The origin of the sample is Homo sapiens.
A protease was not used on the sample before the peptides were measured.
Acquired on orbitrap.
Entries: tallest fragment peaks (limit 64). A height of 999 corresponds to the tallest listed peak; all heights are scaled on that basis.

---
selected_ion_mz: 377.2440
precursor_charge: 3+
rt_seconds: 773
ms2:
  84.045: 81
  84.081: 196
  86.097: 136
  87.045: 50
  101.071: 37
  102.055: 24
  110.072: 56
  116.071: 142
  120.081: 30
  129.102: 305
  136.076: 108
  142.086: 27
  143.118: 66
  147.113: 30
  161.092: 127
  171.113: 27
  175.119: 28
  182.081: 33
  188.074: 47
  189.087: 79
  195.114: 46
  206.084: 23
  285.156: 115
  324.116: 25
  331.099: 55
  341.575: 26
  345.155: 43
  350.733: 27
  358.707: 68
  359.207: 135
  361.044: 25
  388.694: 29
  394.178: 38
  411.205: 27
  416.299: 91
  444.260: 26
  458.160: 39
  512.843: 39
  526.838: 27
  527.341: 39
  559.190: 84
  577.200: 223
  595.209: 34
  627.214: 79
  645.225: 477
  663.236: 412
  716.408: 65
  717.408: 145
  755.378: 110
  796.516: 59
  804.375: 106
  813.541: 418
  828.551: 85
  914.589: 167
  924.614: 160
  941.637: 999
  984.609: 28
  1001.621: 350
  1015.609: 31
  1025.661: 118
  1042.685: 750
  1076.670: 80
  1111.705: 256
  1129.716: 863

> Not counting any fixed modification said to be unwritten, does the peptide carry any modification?
Modifications to report: none.

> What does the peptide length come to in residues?
Residue count: 9.

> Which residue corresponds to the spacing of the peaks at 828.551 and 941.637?
The spacing comes out at 113.086. That corresponds to leucine or isoleucine (L/I), residue mass 113.084.

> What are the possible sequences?
STLRQKIRK
Probability: 99%

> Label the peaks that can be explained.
[(147.113, "y1"), (416.299, "y3"), (828.551, "y6"), (941.637, "y7"), (1042.685, "y8"), (189.087, "b2"), (129.102, "y1-H2O"), (924.614, "y7-NH3"), (1025.661, "y8-NH3"), (512.843, "y8-H2O++"), (285.156, "b5-NH3++"), (161.092, "a2"), (1129.716, "prec"), (84.045, "immonium Q-NH3"), (84.081, "immonium K-NH3"), (86.097, "immonium L/I"), (101.071, "immonium Q")]

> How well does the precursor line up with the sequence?
Theory gives m/z 377.2437; the error is then +0.9 ppm.

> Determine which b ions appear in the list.
b2.

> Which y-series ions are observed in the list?
y1, y3, y6, y7 and y8.